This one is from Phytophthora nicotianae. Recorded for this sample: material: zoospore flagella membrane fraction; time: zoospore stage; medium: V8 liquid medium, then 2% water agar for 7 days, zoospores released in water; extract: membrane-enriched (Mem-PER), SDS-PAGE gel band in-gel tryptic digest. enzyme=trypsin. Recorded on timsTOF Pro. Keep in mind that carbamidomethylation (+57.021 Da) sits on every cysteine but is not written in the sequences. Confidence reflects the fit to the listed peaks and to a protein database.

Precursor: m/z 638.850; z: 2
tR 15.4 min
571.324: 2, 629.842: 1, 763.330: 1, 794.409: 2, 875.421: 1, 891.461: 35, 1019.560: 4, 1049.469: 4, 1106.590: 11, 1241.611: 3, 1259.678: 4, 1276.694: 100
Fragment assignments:
precursor-H2O++	629.842
y6	794.409
y7	891.461
y8	1019.560
y9	1106.590
precursor	1276.694
Putative peptide: AVSKPTEELFR
Posterior probability: 90%
Alternative assignments: -
Elemental formula: C57H93N15O18; Monoisotopic mass: 1275.6823 Da; Explained intensity: 91%; Order taken from the database: A1-V2, T6-R11